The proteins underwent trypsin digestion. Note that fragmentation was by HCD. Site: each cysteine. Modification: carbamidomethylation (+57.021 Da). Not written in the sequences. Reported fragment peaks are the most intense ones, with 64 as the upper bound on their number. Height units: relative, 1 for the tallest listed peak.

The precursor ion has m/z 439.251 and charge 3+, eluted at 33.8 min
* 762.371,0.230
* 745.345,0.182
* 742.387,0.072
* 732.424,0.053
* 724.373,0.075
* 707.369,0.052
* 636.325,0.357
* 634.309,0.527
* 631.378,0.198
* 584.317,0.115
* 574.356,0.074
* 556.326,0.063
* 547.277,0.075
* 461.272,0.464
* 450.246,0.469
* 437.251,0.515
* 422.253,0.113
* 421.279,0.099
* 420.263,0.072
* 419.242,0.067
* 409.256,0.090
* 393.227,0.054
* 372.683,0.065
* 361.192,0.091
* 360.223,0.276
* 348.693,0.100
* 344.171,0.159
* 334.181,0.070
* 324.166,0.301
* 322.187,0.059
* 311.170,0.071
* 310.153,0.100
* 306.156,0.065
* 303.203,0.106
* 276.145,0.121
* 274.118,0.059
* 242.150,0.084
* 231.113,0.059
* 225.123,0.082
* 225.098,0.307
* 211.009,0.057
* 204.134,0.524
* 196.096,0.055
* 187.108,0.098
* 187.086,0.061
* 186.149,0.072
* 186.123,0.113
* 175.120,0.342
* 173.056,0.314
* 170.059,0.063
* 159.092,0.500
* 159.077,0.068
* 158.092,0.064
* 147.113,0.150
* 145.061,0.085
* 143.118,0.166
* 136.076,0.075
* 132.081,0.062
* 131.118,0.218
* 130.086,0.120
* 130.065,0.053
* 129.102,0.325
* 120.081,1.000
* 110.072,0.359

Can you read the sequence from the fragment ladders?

The precursor sits at m/z 439.251 with charge 3+, so the neutral mass is 1314.731 Da.

y ladder from the C-terminus, baseline water + proton = 19.018:
y1 147.113: +128.095 = K
y2 204.134: +57.021 = G
y3 303.203: +99.069 = V
y4 360.223: +57.020 = G
y5 461.272: +101.049 = T
y6 574.356: +113.084 = L/I
y7 631.378: +57.022 = G
y8 732.424: +101.046 = T
Step from the last y ion to MH+: 583.31 = a gap (residues unknown)

The b ions, taken from the N-terminus, build up from a proton (1.007):
b2 225.098: +224.091 = a gap that could be H + S
b3 324.166: +99.068 = V
b4 437.251: +113.085 = L/I
b5 584.317: +147.066 = F
b7 742.387: +158.070 = a gap that could be A + S, or G + T

The steps fix {224.091}VLFTGLTGVGK, where a mass stands for residues that they leave open. Read L as L or I.

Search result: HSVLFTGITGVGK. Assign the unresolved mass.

The gap of 224.091 is HS, calculated 224.091.
The peptide's calculated mass is 1314.730 Da.

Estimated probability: 99%
Peak labels:
110.072,immonium H
120.081,immonium F
129.102,y1-H2O
130.086,y1-NH3
147.113,y1
159.077,int TG
186.123,y2-H2O
187.108,y2-NH3
204.134,y2
225.098,b2
303.203,y3
306.156,b3-H2O
324.166,b3
334.181,b6-H2O++
360.223,y4
409.256,a4
419.242,b4-H2O
437.251,b4
461.272,y5
556.326,a5
574.356,y6
584.317,b5
631.378,y7
724.373,b7-H2O
732.424,y8
742.387,b7